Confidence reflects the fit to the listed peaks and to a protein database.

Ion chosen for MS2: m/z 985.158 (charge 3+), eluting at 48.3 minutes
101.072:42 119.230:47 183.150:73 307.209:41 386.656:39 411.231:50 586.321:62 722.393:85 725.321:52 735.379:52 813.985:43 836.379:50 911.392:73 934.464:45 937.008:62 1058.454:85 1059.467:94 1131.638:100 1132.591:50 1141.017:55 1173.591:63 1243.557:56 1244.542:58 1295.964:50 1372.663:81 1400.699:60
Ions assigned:
101.072,Q immonium
183.150,a2+
725.321,y5+
911.392,y7+
1058.454,y8+
1059.467,y8+ iso1
1372.663,b13+
Leading candidate: IPAIYNLNGSQSNPLEALFADEEEYR [low]

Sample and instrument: Sample origin: Acididesulfobacillus acetoxydans. Recorded for this sample: strain: DSM 29876; material: cells; medium: anoxic basal medium with glycerol and yeast extract; time: mid-exponential phase; treatment: nitrate as electron acceptor (20 mM nitrate). Cleaved with trypsin. The measurements used Orbitrap Exploris 480 as the mass spectrometer and HCD for fragmentation.